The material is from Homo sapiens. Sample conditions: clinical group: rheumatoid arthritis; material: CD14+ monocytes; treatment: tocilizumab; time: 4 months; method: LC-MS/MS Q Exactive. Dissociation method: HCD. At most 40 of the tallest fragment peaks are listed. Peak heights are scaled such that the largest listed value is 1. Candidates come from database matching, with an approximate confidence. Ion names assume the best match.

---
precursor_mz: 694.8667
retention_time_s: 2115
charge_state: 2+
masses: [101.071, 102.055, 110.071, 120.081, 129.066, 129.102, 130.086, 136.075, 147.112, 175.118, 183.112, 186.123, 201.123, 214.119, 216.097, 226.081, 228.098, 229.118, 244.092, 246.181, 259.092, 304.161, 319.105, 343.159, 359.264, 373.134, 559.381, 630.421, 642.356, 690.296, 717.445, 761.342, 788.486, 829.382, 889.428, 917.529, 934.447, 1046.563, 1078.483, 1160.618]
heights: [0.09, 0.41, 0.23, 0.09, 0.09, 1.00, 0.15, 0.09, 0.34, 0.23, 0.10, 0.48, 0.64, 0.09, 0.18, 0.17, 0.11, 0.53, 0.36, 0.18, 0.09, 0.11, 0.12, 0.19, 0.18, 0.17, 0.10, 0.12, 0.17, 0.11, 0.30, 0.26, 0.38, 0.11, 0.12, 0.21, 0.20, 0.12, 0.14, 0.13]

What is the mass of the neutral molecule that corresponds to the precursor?
Evaluating 2 × (m/z − 1.00728) gives 1387.719 Da.

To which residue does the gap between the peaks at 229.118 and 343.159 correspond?
The difference is 114.041, which corresponds to asparagine (N), residue mass 114.043.

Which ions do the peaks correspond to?
147.112 y1
246.181 y2
359.264 y3
559.381 y5
630.421 y6
717.445 y7
788.486 y8
917.529 y9
1046.563 y10
1160.618 y11
229.118 b2
343.159 b3
129.102 y1-H2O
130.086 y1-NH3
201.123 a2
216.097 int(EN-CO)
226.081 int(EN-H2O)
244.092 int(EN)
259.092 int(EE)
373.134 int(ENE)
102.055 immonium E

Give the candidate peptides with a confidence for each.
VENEEASASIIVK - firm

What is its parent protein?
Dihydropteridine reductase (QDPR, P09417), residues 43 to 55.

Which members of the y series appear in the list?
y1, y2, y3, y5, y6, y7, y8, y9, y10 and y11.